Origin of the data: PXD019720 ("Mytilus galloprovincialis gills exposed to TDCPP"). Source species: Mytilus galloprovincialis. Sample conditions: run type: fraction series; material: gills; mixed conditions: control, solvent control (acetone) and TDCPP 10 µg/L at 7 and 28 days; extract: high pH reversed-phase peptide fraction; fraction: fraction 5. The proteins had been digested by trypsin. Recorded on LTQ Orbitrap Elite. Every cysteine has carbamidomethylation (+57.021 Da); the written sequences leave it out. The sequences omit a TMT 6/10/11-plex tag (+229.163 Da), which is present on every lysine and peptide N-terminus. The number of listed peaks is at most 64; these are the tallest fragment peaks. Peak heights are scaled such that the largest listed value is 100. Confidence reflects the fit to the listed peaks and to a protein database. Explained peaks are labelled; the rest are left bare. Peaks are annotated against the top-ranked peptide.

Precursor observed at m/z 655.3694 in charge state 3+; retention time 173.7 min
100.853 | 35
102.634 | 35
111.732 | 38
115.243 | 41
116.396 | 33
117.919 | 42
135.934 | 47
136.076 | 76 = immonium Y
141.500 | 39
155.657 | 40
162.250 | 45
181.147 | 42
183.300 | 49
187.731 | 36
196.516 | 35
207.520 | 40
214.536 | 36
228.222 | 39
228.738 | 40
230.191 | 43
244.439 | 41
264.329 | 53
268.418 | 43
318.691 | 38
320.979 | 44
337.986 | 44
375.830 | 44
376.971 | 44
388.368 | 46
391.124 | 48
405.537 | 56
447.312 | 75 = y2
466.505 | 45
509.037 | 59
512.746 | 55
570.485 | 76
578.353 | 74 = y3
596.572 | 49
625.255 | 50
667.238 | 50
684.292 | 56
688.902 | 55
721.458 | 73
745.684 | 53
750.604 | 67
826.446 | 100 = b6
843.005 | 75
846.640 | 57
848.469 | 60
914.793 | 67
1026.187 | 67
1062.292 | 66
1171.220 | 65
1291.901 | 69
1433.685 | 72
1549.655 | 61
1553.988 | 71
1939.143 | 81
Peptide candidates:
1) LPEAGEYALNVMAK (confidence 60%)
Observed mass: 1963.086 Da